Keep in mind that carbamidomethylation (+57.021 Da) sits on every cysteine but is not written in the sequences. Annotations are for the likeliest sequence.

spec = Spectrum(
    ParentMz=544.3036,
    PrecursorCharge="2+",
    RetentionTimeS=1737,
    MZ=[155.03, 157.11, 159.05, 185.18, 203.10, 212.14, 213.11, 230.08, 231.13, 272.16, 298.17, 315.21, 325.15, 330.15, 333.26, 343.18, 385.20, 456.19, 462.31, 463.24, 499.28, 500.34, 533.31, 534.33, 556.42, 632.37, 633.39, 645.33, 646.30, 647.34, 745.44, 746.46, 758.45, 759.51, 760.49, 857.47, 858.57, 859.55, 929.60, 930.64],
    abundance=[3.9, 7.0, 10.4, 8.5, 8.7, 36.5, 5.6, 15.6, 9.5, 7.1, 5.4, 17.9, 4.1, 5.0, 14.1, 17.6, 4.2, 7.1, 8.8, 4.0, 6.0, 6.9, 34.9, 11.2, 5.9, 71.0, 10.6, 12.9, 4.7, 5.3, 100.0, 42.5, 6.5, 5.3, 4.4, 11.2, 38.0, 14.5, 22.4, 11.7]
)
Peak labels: y(3) 333.26 | y(4) 462.31 | y(5) 533.31 | y(6) 632.37 | y(7) 745.44 | y(8) 858.57 | y(9) 929.60 | b(2) 159.05 | b(3) 230.08 | b(4) 343.18 | b(3)-H2O 212.14 | b(4)-H2O 325.15 | a(4) or y(3)-H2O 315.21 | y(5) isotope 534.33 | y(6) isotope 633.39 | y(7) isotope 746.46 | y(8) isotope 859.55 | y(9) isotope 930.64
Top candidate: ASAILVAEGEK
Confidence: almost certain, 99%
PTMs: none
Calculated monoisotopic mass: 1086.5921 Da
Precursor mass error: +0.5 ppm
Cleavages seen: 7 of 10
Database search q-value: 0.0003

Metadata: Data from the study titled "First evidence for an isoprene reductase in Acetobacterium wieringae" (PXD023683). Recorded for this sample: organism: enrichment culture (Acetobacterium wieringae and Comamonas sp.); material: cells; medium: H2/bicarbonate minimal medium; treatment: isoprene; time: 10 days. Protein cleavage by trypsin. The instrument in this experiment was Orbitrap Fusion Lumos; ions were fragmented by HCD. Fragment masses are of low resolution, good to about 0.5 m/z.